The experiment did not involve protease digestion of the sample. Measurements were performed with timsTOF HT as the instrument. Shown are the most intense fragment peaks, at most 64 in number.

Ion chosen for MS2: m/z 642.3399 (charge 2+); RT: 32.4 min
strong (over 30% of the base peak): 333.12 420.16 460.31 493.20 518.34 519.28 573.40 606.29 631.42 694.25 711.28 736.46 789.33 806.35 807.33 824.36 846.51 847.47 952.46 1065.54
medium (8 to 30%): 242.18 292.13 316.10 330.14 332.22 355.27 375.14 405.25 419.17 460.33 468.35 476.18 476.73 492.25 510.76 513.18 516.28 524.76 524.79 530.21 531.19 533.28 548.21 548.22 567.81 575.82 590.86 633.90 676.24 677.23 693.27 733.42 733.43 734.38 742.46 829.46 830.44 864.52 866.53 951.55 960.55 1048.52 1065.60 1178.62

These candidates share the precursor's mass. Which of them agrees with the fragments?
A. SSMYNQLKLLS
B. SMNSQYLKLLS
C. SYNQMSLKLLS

B, i.e. SMNSQYLKLLS. Number of matched b and y ions: 10 for A, 17 for B and 11 for C.

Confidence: 99%
Fragment assignments: 316.10: b3-NH3; 330.14: internal NSQ; 332.22: y3; 333.12: b3; 405.25: internal YLK; 420.16: b4; 460.31: y4; 468.35: internal LKLL; 476.73: b8^2; 492.25: internal SQYL; 493.20: internal NSQY; 518.34: internal YLKL; 524.76: b9-NH3^2; 524.79: y9-NH3^2; 530.21: b5-H2O; 531.19: b5-NH3; 533.28: b9^2; 548.21: b5; 573.40: y5; 693.27: b6-H2O; 694.25: b6-NH3; 711.28: b6; 736.46: y6; 806.35: b7-H2O; 807.33: b7-NH3; 824.36: b7; 846.51: y7-H2O; 864.52: y7; 951.55: y8; 952.46: b8; 1048.52: b9-NH3; 1065.54: b9; 1065.60: y9; 1178.62: b10